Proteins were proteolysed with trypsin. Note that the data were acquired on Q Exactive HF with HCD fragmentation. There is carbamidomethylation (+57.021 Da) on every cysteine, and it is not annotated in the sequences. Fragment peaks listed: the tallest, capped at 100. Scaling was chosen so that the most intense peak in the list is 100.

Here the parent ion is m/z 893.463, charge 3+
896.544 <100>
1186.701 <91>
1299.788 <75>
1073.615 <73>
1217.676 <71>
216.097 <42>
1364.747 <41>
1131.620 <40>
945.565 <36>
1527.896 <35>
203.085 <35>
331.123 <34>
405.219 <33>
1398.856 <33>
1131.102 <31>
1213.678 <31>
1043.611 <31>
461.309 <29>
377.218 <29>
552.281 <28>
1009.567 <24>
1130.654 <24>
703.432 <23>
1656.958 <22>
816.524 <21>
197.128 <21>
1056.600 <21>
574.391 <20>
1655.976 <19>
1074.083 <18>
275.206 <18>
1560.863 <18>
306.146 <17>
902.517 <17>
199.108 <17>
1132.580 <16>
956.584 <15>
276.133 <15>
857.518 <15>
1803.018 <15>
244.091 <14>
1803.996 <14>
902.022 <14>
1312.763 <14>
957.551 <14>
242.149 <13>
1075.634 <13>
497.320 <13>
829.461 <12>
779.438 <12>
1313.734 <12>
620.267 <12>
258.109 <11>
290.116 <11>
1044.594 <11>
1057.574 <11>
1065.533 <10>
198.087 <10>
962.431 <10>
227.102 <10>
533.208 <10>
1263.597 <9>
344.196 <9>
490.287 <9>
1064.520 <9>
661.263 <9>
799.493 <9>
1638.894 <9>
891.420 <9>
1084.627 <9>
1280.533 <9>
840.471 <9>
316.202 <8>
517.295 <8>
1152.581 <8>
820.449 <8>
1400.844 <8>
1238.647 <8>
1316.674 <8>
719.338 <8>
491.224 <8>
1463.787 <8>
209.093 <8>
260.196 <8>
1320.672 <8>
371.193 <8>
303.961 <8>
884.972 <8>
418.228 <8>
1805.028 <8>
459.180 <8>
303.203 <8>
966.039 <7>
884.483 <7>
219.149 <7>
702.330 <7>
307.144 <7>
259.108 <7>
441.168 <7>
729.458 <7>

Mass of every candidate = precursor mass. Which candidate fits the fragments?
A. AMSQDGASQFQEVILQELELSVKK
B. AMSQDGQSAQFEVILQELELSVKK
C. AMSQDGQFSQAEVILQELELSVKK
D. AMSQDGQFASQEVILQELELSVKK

Answer: A

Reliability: 99%
Assigned peaks: y2 at 275.21 | y4 at 461.31 | y5 at 574.39 | y6 at 703.43 | y7 at 816.52 | y8 at 945.57 | y9 at 1073.62 | y10 at 1186.70 | y11 at 1299.79 | y12 at 1398.86 | y13 at 1527.90 | y14 at 1655.98 | y15 at 1803.02 | y15++ at 902.02 | y16++ at 966.04 | y17++ at 1009.57 | y20++ at 1131.10 | y22++ at 1238.65 | b2 at 203.09 | b3 at 290.12 | b5 at 533.21 | b7 at 661.26 | b12 at 1280.53 | y7-NH3 at 799.49 | y9-NH3 at 1056.60 | internal GAS-H2O at 198.09 | internal GAS at 216.10 | internal DGA at 244.09 | internal SQD at 331.12 | internal LQE at 371.19 | internal SQFQ at 491.22 | y15++ isotope at 902.52
Likely interfering peptide: EPPVFSSFPPIVETLK (2+), giving b2 at 227.10 | y2 at 260.20 | y4 at 490.29 | b8 at 891.42 | y8 at 896.54 | y9 at 1043.61 | y11 at 1217.68 | y12 at 1364.75 | y14 at 1560.86